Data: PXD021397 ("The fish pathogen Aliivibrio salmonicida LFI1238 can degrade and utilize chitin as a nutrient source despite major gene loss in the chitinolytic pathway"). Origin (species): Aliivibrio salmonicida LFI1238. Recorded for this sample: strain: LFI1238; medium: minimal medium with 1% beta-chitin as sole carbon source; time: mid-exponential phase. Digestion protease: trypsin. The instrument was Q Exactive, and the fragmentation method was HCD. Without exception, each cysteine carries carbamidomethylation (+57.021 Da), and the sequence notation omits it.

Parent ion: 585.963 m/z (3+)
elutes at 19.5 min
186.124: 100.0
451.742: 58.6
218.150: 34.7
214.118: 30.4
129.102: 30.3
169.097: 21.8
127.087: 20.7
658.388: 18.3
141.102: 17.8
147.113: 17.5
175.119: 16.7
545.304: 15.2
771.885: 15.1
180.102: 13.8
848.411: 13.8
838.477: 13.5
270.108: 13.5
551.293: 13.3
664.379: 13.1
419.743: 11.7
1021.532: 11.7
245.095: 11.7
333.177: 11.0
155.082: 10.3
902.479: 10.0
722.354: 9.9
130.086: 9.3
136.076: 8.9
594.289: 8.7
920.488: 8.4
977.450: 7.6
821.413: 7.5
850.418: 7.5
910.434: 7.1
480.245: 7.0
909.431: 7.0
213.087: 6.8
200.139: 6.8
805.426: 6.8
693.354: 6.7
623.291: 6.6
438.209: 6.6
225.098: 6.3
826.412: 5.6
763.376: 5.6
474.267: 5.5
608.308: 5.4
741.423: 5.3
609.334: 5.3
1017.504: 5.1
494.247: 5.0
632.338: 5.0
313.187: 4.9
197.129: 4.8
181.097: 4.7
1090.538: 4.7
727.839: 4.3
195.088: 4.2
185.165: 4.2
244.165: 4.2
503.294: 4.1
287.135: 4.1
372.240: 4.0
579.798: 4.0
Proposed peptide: NVVNNGHTVQVNFDAK
Assignment confidence: confident
Alternative assignments: none close
Molecular formula: C75H118N24O25; Calculated monoisotopic mass: 1754.8700 Da; Order not fixed by the main ion series: N1-V2
Peak labels: 129.10 = y1-H2O+, 130.09 = y1-NH3+, 147.11 = y1+, 186.12 = a2+, 195.09 = internal GH, 200.14 = y2-H2O+, 214.12 = b2+, 218.15 = y2+, 313.19 = b3+, 333.18 = y3+, 451.74 = y8-H2O++, 480.25 = y4+, 579.80 = y10++, 594.29 = y5+, 608.31 = y11++, 693.35 = y6+, 722.35 = y13++, 763.38 = y14-NH3++, 771.89 = y14++, 821.41 = y7+, 902.48 = y8-H2O+, 920.49 = y8+, 1021.53 = y9+